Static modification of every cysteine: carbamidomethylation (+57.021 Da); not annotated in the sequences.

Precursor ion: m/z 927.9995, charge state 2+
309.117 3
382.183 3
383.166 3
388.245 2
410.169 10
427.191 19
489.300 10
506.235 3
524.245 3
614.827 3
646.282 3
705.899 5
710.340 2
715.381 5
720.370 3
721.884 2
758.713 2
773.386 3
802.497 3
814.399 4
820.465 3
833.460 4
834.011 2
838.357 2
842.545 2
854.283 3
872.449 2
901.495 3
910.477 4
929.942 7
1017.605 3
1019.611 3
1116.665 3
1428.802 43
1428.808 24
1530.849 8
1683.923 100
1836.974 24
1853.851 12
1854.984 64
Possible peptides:
1. GNPGTPGTGVQSTLVTQLK - 90%
Modified residues: none
Elemental formula: C79H135N23O28
Theoretical neutral mass: 1853.9847 Da
Explained intensity: 62%
Backbone bonds with an ion: 7 of 18
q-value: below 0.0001
Neutral mass: 1853.984 Da
Explained peaks:
309.117 3 b4-NH3
382.183 3 n/a
383.166 3 n/a
388.245 2 n/a
410.169 10 b5-NH3
427.191 19 b5
489.300 10 y4
506.235 3 b6-H2O
524.245 3 b6
614.827 3 n/a
646.282 3 n/a
705.899 5 y14-H2O²⁺
710.340 2 n/a
715.381 5 n/a
720.370 3 n/a
721.884 2 n/a
758.713 2 n/a
773.386 3 n/a
802.497 3 y7
814.399 4 n/a
820.465 3 n/a
833.460 4 y17-H2O²⁺
834.011 2 n/a
838.357 2 n/a
842.545 2 n/a
854.283 3 n/a
872.449 2 n/a
901.495 3 n/a
910.477 4 n/a
929.942 7 n/a
1017.605 3 y9
1019.611 3 n/a
1116.665 3 y10
1428.802 43 n/a
1428.808 24 y14
1530.849 8 n/a
1683.923 100 y17
1836.974 24 n/a
1853.851 12 n/a
1854.984 64 parent

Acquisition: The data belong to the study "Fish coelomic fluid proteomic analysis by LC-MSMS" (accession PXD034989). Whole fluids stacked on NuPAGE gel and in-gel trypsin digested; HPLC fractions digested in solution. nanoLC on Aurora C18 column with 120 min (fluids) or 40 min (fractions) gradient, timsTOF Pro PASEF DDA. Cleaved with trypsin. Acquired on timsTOF Pro.